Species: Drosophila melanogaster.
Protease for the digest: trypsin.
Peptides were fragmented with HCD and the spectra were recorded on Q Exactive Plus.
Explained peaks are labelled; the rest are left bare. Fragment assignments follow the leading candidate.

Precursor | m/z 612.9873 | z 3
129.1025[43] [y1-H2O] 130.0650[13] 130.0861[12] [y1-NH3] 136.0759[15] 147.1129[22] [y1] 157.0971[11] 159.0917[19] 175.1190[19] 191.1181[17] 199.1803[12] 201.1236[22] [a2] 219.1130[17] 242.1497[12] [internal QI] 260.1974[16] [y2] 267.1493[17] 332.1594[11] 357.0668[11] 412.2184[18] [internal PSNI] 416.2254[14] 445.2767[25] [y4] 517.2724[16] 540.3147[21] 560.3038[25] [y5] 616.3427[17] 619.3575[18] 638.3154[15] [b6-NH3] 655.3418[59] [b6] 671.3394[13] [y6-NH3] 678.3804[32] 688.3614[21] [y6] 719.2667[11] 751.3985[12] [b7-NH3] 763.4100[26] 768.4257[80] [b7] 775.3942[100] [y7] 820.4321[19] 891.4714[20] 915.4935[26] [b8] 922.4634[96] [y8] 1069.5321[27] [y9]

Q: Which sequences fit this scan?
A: DLKPSNIFFSQDGQIK
Certainty: 0.99

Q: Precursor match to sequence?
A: Calculation gives m/z 612.9879, hence an error of -0.9 ppm.